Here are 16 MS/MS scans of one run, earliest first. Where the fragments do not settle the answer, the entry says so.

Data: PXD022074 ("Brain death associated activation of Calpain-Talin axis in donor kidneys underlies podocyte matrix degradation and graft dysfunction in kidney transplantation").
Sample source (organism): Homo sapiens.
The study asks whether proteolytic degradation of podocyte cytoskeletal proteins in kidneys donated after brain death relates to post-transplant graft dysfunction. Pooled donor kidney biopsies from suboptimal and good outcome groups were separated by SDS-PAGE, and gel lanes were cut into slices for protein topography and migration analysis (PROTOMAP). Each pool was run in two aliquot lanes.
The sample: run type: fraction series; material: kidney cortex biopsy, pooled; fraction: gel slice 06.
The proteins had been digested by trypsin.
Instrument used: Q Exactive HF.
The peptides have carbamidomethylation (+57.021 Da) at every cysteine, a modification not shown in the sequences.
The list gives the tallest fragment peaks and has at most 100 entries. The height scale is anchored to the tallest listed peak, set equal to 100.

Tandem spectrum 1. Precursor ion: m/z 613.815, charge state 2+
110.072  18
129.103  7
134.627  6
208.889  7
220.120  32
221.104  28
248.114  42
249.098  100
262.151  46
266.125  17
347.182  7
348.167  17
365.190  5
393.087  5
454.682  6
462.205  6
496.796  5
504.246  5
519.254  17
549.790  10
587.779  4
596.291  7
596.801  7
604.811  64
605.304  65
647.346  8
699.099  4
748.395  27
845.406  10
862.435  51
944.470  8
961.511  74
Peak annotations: 262.151: y2, 519.254: y4, 647.346: y5, 748.395: y6, 862.435: y7, 961.511: y8, 549.790: y9++, 266.125: b2, 365.190: b3, 845.406: y7-NH3, 944.470: y8-NH3, 248.114: b2-H2O, 249.098: b2-NH3, 347.182: b3-H2O, 348.167: b3-NH3, 462.205: b4-NH3, 604.811: precursor-H2O++, 605.304: precursor-NH3++, 110.072: immonium H
Call: QHVNTKQESR
Conf.: 0.99
Modified residues: none; Monoisotopic mass: 1225.6163 Da; Explained intensity: 83%

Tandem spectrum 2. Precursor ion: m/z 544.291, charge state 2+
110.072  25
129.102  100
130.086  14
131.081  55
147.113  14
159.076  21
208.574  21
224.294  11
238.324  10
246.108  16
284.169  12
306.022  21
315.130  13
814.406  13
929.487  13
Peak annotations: 147.113: y1, 929.487: y8, 159.076: b2, 246.108: b3, 129.102: y1-H2O, 130.086: y1-NH3, 315.130: b4-H2O, 131.081: a2, 110.072: immonium H
Call: SASSLHETKK
Conf.: 0.70

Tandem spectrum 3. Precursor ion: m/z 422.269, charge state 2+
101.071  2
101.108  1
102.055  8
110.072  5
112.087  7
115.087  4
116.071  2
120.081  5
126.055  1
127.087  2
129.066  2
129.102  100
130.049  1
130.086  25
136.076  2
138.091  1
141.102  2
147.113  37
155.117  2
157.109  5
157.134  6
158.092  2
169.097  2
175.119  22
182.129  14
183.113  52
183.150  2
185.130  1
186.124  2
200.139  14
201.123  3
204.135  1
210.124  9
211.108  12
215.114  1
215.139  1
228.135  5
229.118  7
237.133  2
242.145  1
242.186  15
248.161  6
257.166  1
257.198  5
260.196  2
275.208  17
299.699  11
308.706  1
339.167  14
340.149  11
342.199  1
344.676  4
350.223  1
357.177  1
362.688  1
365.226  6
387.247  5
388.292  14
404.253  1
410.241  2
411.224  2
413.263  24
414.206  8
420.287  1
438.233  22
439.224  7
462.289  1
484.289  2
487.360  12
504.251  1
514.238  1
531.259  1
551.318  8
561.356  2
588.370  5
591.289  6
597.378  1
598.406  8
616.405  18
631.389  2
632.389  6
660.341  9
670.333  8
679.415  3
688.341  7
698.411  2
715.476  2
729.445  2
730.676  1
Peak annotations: 147.113: y1, 275.208: y2, 388.292: y3, 487.360: y4, 616.405: y5, 308.706: y5++, 715.476: y6, 228.135: b2, 357.177: b3, 129.102: y1-H2O, 130.086: y1-NH3, 257.198: y2-H2O, 299.699: y5-H2O++, 210.124: b2-H2O, 211.108: b2-NH3, 339.167: b3-H2O, 340.149: b3-NH3, 438.233: b4-H2O, 551.318: b5-H2O, 679.415: b6-H2O, 101.071: a1, 200.139: a2, 413.263: precursor-H2O++, 201.123: int. VE-CO, 229.118: int. VE, 242.186: int. LK, 101.108: immonium K, 102.055: immonium E
Call: QVEVLKK
Conf.: 0.99
Modified residues: none; Monoisotopic mass: 842.5226 Da; Explained intensity: 60%

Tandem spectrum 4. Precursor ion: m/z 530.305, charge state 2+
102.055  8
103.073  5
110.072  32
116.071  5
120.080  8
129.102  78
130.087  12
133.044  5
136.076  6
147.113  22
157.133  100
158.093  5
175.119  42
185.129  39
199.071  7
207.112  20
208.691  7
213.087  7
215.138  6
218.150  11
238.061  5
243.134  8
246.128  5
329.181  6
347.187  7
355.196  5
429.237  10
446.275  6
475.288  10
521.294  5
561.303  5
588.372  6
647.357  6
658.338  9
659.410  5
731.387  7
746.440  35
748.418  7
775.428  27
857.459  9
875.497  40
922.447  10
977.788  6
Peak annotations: 147.113: y1, 218.150: y2, 475.288: y4, 588.372: y5, 659.410: y6, 746.440: y7, 185.129: b2, 129.102: y1-H2O, 130.087: y1-NH3, 329.181: y3-H2O, 429.237: y8-H2O++, 157.133: a2, 215.138: int. LE-CO, 243.134: int. LE, 102.055: immonium E
Call: ALESALKEAK
Conf.: 0.99
Modified residues: none; Monoisotopic mass: 1058.5972 Da; Explained intensity: 54%

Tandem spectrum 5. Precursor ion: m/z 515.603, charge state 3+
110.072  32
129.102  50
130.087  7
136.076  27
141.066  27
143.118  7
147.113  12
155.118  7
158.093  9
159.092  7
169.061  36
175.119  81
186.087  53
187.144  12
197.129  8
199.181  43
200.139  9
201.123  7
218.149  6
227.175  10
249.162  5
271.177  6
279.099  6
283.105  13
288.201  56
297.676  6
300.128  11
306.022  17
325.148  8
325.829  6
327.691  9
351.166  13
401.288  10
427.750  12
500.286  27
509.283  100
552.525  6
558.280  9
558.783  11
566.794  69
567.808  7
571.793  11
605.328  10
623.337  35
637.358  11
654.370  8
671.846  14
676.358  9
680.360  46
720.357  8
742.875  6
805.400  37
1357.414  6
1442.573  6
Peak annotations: 175.119: y1, 654.370: y5, 327.691: y5++, 427.750: y7++, 509.283: y8++, 566.794: y9++, 623.337: y10++, 680.360: y11++, 186.087: b2, 300.128: b3, 500.286: y4-NH3, 637.358: y5-NH3, 558.280: y9-NH3++, 671.846: y11-NH3++, 169.061: b2-NH3, 283.105: b3-NH3, 158.093: a2, 201.123: int. TV, 279.099: int. DY, 110.072: immonium H, 136.076: immonium Y, 558.783: y9-NH3++ M+1
Call: ANNIDYTVHSVRR
Conf.: 0.99
Modified residues: none; Monoisotopic mass: 1543.7855 Da; Explained intensity: 59%

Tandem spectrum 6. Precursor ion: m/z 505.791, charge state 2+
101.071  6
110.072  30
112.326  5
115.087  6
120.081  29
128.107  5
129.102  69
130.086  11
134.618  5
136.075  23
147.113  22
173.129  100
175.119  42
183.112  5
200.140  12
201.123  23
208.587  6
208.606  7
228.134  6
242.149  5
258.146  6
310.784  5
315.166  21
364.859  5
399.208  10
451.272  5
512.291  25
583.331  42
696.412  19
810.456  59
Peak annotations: 175.119: y1, 399.208: y3, 512.291: y4, 583.331: y5, 696.412: y6, 810.456: y7, 201.123: b2, 315.166: b3, 183.112: b2-H2O, 173.129: a2, 200.140: int. IN-CO, 228.134: int. IN, 110.072: immonium H
Call: SINLALSHR
Conf.: 0.99
Modified residues: none; Monoisotopic mass: 1009.5669 Da; Explained intensity: 64%

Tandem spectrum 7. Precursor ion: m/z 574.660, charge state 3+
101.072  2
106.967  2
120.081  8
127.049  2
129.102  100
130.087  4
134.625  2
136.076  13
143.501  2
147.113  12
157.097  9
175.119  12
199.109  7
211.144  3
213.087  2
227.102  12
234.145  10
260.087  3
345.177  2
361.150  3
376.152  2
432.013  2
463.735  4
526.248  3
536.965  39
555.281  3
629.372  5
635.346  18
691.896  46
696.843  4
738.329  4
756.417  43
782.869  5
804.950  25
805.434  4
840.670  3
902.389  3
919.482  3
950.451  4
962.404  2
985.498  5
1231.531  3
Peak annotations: 175.119: y1, 629.372: y5, 985.498: y9, 635.346: y11++, 691.896: y12++, 756.417: y13++, 804.950: y14++, 536.965: y14+++, 211.144: b2, 260.087: int. SGD, 101.072: immonium Q
Call: LPELKRPSGDQVQVR
Conf.: 0.99
Modified residues: none; Monoisotopic mass: 1720.9584 Da; Explained intensity: 46%

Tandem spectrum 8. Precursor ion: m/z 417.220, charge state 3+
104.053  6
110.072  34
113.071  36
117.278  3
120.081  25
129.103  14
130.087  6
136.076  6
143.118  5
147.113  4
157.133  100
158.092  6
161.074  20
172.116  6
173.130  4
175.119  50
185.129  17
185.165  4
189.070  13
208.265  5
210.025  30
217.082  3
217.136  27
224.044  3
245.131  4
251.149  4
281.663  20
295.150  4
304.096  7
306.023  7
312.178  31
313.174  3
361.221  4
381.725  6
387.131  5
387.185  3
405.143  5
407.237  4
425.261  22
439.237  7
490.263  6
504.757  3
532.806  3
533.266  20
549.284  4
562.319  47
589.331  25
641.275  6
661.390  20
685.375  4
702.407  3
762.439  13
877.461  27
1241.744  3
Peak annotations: 175.119: y1, 312.178: y2, 425.261: y3, 562.319: y4, 281.663: y4++, 661.390: y5, 762.439: y6, 381.725: y6++, 877.461: y7, 439.237: y7++, 504.757: y8++, 533.266: y9++, 185.129: b2, 158.092: y1-NH3, 295.150: y2-NH3, 157.133: a2, 161.074: int. GM-CO, 189.070: int. GM, 217.082: int. DT, 251.149: int. HI, 304.096: int. GMD, 405.143: int. GMDT, 104.053: immonium M, 110.072: immonium H
Call: ALGMDTVHIHR
Conf.: 0.99
Modified residues: none; Monoisotopic mass: 1248.6397 Da; Explained intensity: 65%

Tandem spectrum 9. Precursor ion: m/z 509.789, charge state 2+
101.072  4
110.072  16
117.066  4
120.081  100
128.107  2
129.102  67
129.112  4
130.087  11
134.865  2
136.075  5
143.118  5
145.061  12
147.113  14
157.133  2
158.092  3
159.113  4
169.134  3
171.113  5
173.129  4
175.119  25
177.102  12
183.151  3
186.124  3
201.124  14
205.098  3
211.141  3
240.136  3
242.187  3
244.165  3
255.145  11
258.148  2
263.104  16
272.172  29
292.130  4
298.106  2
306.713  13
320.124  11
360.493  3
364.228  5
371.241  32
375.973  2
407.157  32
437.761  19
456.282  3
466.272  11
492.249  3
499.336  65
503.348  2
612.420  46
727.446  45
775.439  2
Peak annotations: 175.119: y1, 272.172: y2, 371.241: y3, 499.336: y4, 612.420: y5, 306.713: y5++, 727.446: y6, 364.228: y6++, 437.761: y7++, 466.272: y8++, 145.061: b2, 292.130: b3, 407.157: b4, 158.092: y1-NH3, 255.145: y2-NH3, 117.066: a2, 177.102: int. GF-CO, 205.098: int. GF, 242.187: int. IK, 263.104: int. FD, 320.124: int. GFD, 456.282: int. DIKV, 120.081: immonium F, 129.112: immonium R
Call: SGFDIKVPR
Conf.: 0.99
Modified residues: none; Monoisotopic mass: 1017.5607 Da; Explained intensity: 73%

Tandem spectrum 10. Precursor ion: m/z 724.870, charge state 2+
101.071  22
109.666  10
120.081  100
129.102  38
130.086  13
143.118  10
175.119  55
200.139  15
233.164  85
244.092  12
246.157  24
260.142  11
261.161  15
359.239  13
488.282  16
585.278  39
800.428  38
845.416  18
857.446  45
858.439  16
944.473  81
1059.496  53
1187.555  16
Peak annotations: none
Call: no peptide assigned

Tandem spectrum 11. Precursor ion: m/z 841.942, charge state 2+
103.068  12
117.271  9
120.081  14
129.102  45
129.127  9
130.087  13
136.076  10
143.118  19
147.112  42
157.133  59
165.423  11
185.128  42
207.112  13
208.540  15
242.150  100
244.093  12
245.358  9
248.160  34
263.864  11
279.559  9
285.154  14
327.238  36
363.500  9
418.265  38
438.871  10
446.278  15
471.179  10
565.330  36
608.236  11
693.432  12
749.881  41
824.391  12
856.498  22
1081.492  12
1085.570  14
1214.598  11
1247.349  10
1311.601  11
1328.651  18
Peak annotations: 147.112: y1, 248.160: y2, 418.265: y4, 565.330: y5, 693.432: y6, 856.498: y7, 1085.570: y9, 1214.598: y10, 1328.651: y11, 749.881: y13++, 185.128: b2, 242.150: b3, 129.102: y1-H2O, 130.087: y1-NH3, 1311.601: y11-NH3, 157.133: a2, 244.093: int. NE, 285.154: int. GLN, 446.278: int. KFGL, 120.081: immonium F, 136.076: immonium Y
Call: ALGLNENDYKFGLTK
Conf.: 0.99
Modified residues: none; Monoisotopic mass: 1681.8675 Da; Explained intensity: 73%

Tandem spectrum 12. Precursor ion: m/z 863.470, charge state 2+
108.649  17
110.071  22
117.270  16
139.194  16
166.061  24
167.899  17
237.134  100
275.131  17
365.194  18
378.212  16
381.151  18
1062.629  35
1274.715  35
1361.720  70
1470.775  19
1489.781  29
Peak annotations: 1062.629: y9, 1274.715: y11, 1361.720: y12, 1489.781: y13, 237.134: b2, 365.194: b3, 110.071: immonium H
Call: VHQSPDGTLLIYNLR
Conf.: 0.90
Modified residues: none; Monoisotopic mass: 1724.9210 Da; Explained intensity: 66%

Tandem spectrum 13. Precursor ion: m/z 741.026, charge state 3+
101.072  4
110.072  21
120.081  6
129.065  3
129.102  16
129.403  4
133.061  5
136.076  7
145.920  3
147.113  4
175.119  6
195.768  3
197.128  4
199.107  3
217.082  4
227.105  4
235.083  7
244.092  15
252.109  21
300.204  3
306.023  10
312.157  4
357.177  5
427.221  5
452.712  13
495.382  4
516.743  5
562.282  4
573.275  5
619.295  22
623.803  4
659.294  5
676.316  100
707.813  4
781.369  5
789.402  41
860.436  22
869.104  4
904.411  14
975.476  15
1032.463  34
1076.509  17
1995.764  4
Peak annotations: 175.119: y1, 562.282: y4, 619.295: y5, 860.436: y8, 975.476: y9, 1076.509: y10, 252.109: b2, 676.316: b6, 789.402: b7, 904.411: b8, 452.712: b8++, 1032.463: b9, 516.743: b9++, 573.275: b10++, 623.803: b11++, 659.294: y6-NH3, 235.083: b2-NH3, 199.107: int. PT, 217.082: int. TD, 244.092: int. DQ, 357.177: int. LDQ, 427.221: int. PTLD, 101.072: immonium Q, 110.072: immonium H
Call: NHPEPTLDQLTDALGGNLCR
Conf.: 0.99
Modified residues: only the fixed ones; Monoisotopic mass: 2220.0593 Da; Explained intensity: 81%

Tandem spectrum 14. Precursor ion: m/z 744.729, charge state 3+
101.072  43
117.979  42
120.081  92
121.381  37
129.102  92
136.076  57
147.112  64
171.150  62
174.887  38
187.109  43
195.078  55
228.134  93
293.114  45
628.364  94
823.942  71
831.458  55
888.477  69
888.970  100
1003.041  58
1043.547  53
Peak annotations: 147.112: y1, 1043.547: y10, 628.364: y12++, 823.942: y15++, 888.477: y16++, 1003.041: y18++, 228.134: b2, 129.102: y1-H2O, 293.114: int. EY, 101.072: immonium Q, 136.076: immonium Y
Call: INTQEYLDVLGRPMVLAGDK
Conf.: 0.90
Modified residues: none; Monoisotopic mass: 2231.1620 Da; Explained intensity: 58%

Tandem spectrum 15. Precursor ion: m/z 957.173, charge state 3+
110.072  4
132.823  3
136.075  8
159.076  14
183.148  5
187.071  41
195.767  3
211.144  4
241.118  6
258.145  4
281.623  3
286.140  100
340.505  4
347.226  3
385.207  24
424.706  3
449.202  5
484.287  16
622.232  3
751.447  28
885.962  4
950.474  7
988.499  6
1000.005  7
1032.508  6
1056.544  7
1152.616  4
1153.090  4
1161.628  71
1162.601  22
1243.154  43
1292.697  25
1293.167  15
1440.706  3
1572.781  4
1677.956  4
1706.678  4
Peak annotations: 347.226: y3, 484.287: y4, 751.447: y7, 885.962: y15++, 950.474: y16++, 1000.005: y17++, 1056.544: y18++, 1161.628: y20++, 1243.154: y21++, 1292.697: y22++, 187.071: b2, 286.140: b3, 385.207: b4, 1152.616: y20-H2O++, 1153.090: y20-NH3++, 159.076: a2, 258.145: a3, 183.148: int. PI-CO, 211.144: int. PI, 110.072: immonium H, 136.075: immonium Y
Call: DAVVYPILVEFTREVEEEPGIHSLK
Conf.: 0.90
Modified residues: none; Monoisotopic mass: 2868.4909 Da; Explained intensity: 82%

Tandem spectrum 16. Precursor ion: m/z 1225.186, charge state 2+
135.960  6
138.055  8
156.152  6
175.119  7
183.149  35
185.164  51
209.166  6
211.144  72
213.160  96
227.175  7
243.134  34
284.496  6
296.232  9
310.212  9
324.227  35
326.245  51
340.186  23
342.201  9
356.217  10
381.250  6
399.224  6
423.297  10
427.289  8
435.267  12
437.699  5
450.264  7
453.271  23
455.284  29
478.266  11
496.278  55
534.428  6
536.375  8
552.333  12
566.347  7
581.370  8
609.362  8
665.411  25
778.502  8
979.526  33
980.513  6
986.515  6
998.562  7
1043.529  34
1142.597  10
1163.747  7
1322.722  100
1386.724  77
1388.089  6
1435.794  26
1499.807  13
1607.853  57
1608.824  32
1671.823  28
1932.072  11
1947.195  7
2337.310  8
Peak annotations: 175.119: y1, 435.267: y3, 986.515: y8, 1043.529: y9, 1142.597: y10, 1386.724: y12, 1499.807: y13, 213.160: b2, 326.245: b3, 455.284: b4, 552.333: b5, 665.411: b6, 778.502: b7, 979.526: y9-CH4SO, 1322.722: y12-CH4SO, 1435.794: y13-CH4SO, 1607.853: y15-CH4SO, 185.164: a2, 427.289: a4, 324.227: int. PLI, 340.186: int. LEP, 356.217: int. ILE, 381.250: int. PLIG, 399.224: int. LIGD, 453.271: int. ILEP, 496.278: int. PLIGD, 609.362: int. PLIGDL
Call: VILEPLIGDLPFVGAVSM[+15.9949]FFIR
Conf.: 0.99
Modified residues: oxidation on M18; Monoisotopic mass: 2448.3491 Da; Explained intensity: 68%